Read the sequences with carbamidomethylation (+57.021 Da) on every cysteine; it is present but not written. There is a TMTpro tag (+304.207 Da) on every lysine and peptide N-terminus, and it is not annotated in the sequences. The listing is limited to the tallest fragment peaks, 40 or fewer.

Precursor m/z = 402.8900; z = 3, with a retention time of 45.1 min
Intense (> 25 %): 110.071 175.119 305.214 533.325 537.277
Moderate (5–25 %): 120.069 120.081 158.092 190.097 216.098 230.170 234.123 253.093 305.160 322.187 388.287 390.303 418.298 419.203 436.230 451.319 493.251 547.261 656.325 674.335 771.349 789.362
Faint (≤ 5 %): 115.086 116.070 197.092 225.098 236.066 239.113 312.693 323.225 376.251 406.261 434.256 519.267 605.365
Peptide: LDHTNFR
Match confidence: 99%
Modified residues: only the fixed ones; Monoisotopic mass: 1205.6478 Da; Mass error: +0.3 ppm; Matched intensity: 81%; Bond coverage: 6 of 6; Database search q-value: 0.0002
Ions assigned: 175.119 (y1) | 322.187 (y2) | 436.230 (y3) | 537.277 (y4) | 674.335 (y5) | 789.362 (y6) | 418.298 (b1) | 533.325 (b2) | 158.092 (y1-NH3) | 305.160 (y2-NH3) | 419.203 (y3-NH3) | 519.267 (y4-H2O) | 656.325 (y5-H2O) | 771.349 (y6-H2O) | 390.303 (a1) | 216.098 (int. TN) | 225.098 (int. DH-CO) | 239.113 (int. HT) | 253.093 (int. DH) | 110.071 (immonium H) | 120.081 (immonium F) | 305.214 (whole tag)

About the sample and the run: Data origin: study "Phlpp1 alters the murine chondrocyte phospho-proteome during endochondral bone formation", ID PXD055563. Sample from Mus musculus. Sample details: material: chondrocytes; extract: total protein (unenriched); fraction: 03. The enzyme used for digestion was trypsin. Acquired on Orbitrap Fusion Lumos.